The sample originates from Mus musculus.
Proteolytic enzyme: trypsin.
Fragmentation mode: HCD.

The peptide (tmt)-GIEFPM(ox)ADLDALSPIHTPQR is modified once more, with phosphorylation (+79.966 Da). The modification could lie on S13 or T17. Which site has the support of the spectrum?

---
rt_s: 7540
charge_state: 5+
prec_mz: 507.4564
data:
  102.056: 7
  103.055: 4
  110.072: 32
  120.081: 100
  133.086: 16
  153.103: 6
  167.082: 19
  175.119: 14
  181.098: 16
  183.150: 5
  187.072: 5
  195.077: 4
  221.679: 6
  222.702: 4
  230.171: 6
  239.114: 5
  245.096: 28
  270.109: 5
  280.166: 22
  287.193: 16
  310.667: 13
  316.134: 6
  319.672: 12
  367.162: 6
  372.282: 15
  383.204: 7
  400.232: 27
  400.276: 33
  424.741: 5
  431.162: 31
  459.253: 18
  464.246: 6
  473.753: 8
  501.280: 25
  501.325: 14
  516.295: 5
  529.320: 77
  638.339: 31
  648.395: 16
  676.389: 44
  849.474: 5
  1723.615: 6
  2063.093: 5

The site of modification is S13; the peptide is (tmt)-GIEFPM(ox)ADLDALS(ph)PIHTPQR. On the basis of y5²⁺ at 319.672, y4 at 501.280 and y5 at 638.339, the site that fits is S13, not T17.

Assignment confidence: very high, 99%
Interpreted peaks: 102.056 imm E | 110.072 imm H | 120.081 imm F | 175.119 y1 | 187.072 int(AD) | 230.171 intact tag | 239.114 int(HT) | 245.096 int(PM(ox)) | 287.193 b1 | 310.667 y5-H2O²⁺ | 316.134 int(PM(ox)A) | 319.672 y5²⁺ | 372.282 a2 | 383.204 y3-NH3 | 400.232 y3 | 400.276 b2 | 424.741 y7²⁺ | 431.162 int(PM(ox)AD) | 459.253 y8-H3PO4²⁺ | 501.280 y4 | 501.325 a3 | 529.320 b3 | 638.339 y5 | 648.395 a4 | 676.389 b4